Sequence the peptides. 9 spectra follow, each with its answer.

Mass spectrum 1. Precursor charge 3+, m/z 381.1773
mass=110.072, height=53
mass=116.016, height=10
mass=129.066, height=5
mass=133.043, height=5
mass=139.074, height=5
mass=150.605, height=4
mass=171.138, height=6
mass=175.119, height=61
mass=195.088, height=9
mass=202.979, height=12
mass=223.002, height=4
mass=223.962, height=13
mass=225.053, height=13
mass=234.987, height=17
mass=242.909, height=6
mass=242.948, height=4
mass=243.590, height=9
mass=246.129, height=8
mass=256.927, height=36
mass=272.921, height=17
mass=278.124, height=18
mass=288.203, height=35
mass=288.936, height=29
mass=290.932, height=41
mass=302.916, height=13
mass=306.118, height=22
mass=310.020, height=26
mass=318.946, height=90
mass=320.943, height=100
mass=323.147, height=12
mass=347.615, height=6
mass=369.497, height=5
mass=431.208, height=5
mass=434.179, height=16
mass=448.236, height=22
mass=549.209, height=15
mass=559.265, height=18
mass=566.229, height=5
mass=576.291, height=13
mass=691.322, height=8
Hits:
#1 QGHQDQC(cam)IR - confident, 99%
Matched peaks: {"175.12": "y1", "288.20": "y2", "448.24": "y3", "576.29": "y4", "691.32": "y5", "323.15": "b3", "566.23": "b5", "431.21": "y3-NH3", "559.27": "y4-NH3", "306.12": "b3-NH3", "434.18": "b4-NH3", "549.21": "b5-NH3", "110.07": "imm. H", "133.04": "imm. C(cam)"}

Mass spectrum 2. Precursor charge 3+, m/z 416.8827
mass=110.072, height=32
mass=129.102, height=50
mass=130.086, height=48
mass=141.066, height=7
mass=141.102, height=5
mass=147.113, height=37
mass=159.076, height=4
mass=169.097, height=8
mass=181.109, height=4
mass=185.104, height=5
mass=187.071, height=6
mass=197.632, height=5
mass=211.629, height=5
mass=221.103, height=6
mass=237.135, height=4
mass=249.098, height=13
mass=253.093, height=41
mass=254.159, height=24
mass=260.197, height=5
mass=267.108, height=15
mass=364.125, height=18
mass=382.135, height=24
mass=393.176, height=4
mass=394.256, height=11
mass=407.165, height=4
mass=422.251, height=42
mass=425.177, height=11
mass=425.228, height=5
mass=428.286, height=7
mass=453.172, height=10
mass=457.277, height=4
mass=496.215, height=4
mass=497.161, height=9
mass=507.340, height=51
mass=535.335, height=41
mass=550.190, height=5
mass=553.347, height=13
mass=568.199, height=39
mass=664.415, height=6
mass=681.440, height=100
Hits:
#1 ADEHDPRPALK - confident, 99%
Matched peaks: {"147.11": "y1", "260.20": "y2", "428.29": "y4", "681.44": "y6", "187.07": "b2", "453.17": "b4", "568.20": "b5", "129.10": "y1-H2O", "130.09": "y1-NH3", "664.42": "y6-NH3", "550.19": "b5-H2O", "159.08": "a2", "425.18": "a4", "141.10": "internal PA-CO", "169.10": "internal PA", "249.10": "internal EH-H2O", "253.09": "internal HD", "254.16": "internal PR", "267.11": "internal EH", "364.13": "internal DEH-H2O", "382.14": "internal DEH", "422.25": "internal PRPA", "497.16": "internal DEHD", "535.34": "internal PRPAL", "110.07": "imm. H"}

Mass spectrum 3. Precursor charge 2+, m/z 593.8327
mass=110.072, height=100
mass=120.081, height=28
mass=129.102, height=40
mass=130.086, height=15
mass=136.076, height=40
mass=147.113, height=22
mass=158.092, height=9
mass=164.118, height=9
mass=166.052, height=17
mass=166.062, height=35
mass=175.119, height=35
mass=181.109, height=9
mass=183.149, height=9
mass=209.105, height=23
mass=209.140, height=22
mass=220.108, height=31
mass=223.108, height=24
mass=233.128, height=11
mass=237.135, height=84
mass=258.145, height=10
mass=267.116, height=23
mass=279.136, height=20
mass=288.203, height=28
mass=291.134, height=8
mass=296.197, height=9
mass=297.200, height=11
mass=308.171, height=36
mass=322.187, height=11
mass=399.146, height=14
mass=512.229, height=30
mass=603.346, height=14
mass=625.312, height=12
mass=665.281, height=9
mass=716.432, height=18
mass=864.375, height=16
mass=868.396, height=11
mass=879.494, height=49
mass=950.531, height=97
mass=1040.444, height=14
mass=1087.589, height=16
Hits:
#1 VHAYIVSELR - confident, 99%
Matched peaks: {"175.12": "y1", "288.20": "y2", "603.35": "y5", "716.43": "y6", "879.49": "y7", "950.53": "y8", "1087.59": "y9", "237.14": "b2", "308.17": "b3", "158.09": "y1-NH3", "209.14": "a2", "181.11": "internal HA-CO", "209.11": "internal HA", "110.07": "imm. H", "136.08": "imm. Y"}

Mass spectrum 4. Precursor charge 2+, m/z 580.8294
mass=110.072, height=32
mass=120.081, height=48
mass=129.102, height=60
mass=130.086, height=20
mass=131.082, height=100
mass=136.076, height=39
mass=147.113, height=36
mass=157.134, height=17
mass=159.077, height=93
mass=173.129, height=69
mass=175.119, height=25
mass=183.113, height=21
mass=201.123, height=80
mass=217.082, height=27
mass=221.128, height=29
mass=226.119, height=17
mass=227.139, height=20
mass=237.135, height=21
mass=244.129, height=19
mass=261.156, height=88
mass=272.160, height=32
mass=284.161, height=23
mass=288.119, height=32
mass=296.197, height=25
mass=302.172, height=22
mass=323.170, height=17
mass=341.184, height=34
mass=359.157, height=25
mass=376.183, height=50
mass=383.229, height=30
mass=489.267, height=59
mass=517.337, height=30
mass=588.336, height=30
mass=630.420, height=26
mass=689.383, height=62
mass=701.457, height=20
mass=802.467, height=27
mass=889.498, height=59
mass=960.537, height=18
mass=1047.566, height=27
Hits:
#1 SALSLTVLDNK - confident, 99%
Matched peaks: {"147.11": "y1", "261.16": "y2", "376.18": "y3", "489.27": "y4", "588.34": "y5", "689.38": "y6", "802.47": "y7", "889.50": "y8", "159.08": "b2", "272.16": "b3", "129.10": "y1-H2O", "130.09": "y1-NH3", "244.13": "y2-NH3", "359.16": "y3-NH3", "341.18": "b4-H2O", "131.08": "a2", "173.13": "internal LS-CO", "183.11": "internal LS-H2O", "201.12": "internal LS", "284.16": "internal SLT-H2O", "302.17": "internal SLT"}

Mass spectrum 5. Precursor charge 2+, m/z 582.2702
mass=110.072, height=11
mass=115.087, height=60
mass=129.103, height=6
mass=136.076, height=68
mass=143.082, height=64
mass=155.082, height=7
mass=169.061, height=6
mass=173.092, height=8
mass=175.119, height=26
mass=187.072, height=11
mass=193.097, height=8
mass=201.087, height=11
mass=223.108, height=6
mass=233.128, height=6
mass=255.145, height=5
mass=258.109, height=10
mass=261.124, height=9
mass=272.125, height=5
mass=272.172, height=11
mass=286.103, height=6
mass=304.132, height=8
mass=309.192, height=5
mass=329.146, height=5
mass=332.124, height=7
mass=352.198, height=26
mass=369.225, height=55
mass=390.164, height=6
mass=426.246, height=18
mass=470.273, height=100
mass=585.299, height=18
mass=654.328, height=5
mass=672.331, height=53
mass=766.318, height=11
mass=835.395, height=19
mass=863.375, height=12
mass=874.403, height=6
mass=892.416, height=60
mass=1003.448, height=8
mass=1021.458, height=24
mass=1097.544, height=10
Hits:
#1 AAEGYSDTPPR - confident, 99%
Matched peaks: {"175.12": "y1", "272.17": "y2", "369.23": "y3", "470.27": "y4", "585.30": "y5", "672.33": "y6", "835.40": "y7", "892.42": "y8", "1021.46": "y9", "143.08": "b2", "272.13": "b3", "329.15": "b4", "255.15": "y2-NH3", "352.20": "y3-NH3", "874.40": "y8-H2O", "1003.45": "y9-H2O", "115.09": "a2", "169.06": "internal EG-H2O", "173.09": "internal AE-CO", "187.07": "internal EG", "201.09": "internal AE", "258.11": "internal AEG", "136.08": "imm. Y"}

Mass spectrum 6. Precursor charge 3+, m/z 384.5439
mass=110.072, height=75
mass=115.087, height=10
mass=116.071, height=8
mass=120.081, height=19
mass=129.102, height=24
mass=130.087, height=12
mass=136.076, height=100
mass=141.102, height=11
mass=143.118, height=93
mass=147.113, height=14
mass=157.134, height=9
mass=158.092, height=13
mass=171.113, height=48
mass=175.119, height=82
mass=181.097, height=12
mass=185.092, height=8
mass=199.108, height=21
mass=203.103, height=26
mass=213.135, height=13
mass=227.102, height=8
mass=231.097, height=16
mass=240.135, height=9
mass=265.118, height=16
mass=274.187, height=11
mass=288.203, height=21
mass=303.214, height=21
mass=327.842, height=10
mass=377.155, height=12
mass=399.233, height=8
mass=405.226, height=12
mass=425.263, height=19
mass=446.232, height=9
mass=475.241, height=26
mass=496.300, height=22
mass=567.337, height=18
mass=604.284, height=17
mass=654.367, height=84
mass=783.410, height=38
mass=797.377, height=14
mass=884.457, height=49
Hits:
#1 AVPTESAAHLR - confident, 99%
Matched peaks: {"175.12": "y1", "288.20": "y2", "425.26": "y3", "213.14": "y3 2+", "496.30": "y4", "567.34": "y5", "654.37": "y6", "783.41": "y7", "884.46": "y8", "327.84": "y9 3+", "171.11": "b2", "158.09": "y1-NH3", "143.12": "a2", "181.10": "internal PT-H2O", "199.11": "internal PT", "203.10": "internal TE-CO", "231.10": "internal TE", "110.07": "imm. H"}

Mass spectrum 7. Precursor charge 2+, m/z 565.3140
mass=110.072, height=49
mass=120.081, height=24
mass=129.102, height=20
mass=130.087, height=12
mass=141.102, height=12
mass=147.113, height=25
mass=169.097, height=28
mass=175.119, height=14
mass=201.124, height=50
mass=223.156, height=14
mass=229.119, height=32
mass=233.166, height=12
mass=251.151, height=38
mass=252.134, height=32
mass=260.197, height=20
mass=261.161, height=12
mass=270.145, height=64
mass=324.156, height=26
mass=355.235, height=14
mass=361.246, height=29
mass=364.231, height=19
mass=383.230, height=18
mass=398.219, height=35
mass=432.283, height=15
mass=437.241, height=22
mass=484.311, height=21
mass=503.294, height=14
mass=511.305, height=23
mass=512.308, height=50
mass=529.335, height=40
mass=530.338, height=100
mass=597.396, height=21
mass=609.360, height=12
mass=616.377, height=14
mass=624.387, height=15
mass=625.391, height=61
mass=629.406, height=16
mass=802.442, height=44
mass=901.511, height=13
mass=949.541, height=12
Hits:
#1 DLVGELSAAVR - confident, 99%
Matched peaks: {"175.12": "y1", "503.29": "y5", "616.38": "y6", "802.44": "y8", "901.51": "y9", "229.12": "b2", "201.12": "a2"}

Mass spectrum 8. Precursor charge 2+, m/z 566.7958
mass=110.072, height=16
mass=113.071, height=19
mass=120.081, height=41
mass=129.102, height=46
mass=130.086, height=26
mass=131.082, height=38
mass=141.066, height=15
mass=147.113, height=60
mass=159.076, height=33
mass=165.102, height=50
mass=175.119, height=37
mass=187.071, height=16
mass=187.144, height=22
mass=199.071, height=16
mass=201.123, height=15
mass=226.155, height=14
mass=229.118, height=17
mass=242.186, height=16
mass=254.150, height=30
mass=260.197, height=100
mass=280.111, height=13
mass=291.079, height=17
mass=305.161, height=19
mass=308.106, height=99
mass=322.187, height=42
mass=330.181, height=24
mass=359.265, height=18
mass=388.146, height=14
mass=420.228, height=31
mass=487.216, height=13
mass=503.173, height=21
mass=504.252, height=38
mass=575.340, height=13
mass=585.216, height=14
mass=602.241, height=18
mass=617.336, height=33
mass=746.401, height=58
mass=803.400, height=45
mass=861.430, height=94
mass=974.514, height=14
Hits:
#1 GTIDGNTDVIK - confident, 99%
Matched peaks: {"147.11": "y1", "260.20": "y2", "359.27": "y3", "575.34": "y5", "746.40": "y7", "861.43": "y8", "974.51": "y9", "159.08": "b2", "129.10": "y1-H2O", "130.09": "y1-NH3", "242.19": "y2-H2O", "141.07": "b2-H2O", "254.15": "b3-H2O", "131.08": "a2", "388.15": "internal DGNT"}

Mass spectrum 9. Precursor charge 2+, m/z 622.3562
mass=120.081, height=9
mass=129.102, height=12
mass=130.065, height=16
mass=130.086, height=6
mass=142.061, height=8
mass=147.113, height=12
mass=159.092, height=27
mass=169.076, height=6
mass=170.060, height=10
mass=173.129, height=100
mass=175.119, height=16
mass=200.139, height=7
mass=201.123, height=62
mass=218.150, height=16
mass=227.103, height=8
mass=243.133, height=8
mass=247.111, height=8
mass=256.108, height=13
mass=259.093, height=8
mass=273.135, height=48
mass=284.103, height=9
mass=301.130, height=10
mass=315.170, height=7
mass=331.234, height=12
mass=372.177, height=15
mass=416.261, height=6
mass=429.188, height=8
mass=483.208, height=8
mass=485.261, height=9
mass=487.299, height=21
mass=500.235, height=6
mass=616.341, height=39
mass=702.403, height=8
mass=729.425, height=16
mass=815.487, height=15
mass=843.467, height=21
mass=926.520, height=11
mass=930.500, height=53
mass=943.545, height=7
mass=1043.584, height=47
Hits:
#1 TVLSNIEAAVAR - confident, 99%
Matched peaks: {"175.12": "y1", "416.26": "y4", "487.30": "y5", "616.34": "y6", "729.43": "y7", "843.47": "y8", "930.50": "y9", "1043.58": "y10", "201.12": "b2", "173.13": "a2", "243.13": "internal IE"}

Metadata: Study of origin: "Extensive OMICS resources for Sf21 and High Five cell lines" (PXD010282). The study's record names Spodoptera frugiperda and Trichoplusia ni. The sample was digested using trypsin. The software merged each recognised isotope cluster into one peak at charge 1.